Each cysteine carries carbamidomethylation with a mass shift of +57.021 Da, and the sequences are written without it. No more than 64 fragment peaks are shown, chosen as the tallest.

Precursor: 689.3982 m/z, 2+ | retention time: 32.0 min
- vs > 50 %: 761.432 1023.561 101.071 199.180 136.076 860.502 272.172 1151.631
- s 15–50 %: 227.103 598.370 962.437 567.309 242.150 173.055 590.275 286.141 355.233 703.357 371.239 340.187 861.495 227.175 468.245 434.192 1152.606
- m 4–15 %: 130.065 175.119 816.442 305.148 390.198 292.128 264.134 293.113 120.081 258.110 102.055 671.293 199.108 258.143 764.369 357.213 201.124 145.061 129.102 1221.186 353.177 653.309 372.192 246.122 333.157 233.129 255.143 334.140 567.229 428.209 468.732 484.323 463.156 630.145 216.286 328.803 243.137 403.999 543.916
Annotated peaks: 175.119 is y1 +R | 272.172 is y2 +P | 371.239 is y3 +V | 484.323 is y4 +L | 598.370 is y5 +N | 761.432 is y6 +Y | 860.502 is y7 +V | 1023.561 is y8 +Y | 227.175 is b2 +LL | 355.233 is b3 +Q | 255.143 is y2-NH3 | 199.180 is a2 | 242.150 is internal-LQ | 264.134 is internal-QY-CO | 292.128 is internal-QY | 101.071 is imm(Q) | 136.076 is imm(Y)
Peptide call: LLQYVYNLVPR
Estimated confidence: 99%
Modifications: none
Calculated mass: 1376.7816 Da
Source protein: DNA replication licensing factor MCM4 (MCM4, P33991)
Species: Homo sapiens
Order not shown by the fragments: none

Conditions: In terms of species, the sample is from Homo sapiens. Sample conditions: run type: fraction series; strain: MHCC97H; material: cells; health: hepatocellular carcinoma; method: Q Exactive, data-dependent LC-MS/MS; fraction: fraction 24. Fragment ions were generated by HCD.